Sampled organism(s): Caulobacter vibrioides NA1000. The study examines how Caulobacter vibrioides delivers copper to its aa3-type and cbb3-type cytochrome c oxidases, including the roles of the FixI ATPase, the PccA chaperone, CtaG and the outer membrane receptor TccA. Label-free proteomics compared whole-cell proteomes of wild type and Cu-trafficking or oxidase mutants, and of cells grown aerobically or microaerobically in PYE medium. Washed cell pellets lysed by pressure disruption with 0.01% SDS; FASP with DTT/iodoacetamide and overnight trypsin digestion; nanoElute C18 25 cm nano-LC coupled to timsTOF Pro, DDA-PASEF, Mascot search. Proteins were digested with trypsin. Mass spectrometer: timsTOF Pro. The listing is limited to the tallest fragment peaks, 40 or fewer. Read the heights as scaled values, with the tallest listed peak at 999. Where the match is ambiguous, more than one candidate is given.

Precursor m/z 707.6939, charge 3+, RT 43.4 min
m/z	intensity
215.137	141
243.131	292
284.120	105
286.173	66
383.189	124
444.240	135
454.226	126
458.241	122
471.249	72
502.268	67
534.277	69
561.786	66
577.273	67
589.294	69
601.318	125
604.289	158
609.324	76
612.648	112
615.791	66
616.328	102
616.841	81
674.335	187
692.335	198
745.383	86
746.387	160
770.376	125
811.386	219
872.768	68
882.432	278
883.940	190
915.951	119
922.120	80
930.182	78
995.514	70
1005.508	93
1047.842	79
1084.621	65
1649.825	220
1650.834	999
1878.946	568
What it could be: {"LEIDPAVATSELAHAWQNR": "probable, 90%"}
Mods: none
Elemental formula: C93H145N27O30
Error: -2.4 ppm
Intensity explained: 53%
Bonds covered: 8 of 18
Organism: Caulobacter vibrioides
Residues whose order the peaks leave open: L1-E2, P5-V7, A8-E11, A15-R19
Assigned peaks: 1650.83 [y(15)], 1878.95 [y(17)], 243.13 [b(2)], 882.43 [y(7)], 811.39 [y(6)], 692.34 [y(12)²⁺], 674.34 [y(5)], 215.14 [a(2)], 383.19 [internal-DPAV], 471.25 [b(4)], 995.51 [y(8)], 589.29 [y(16)³⁺]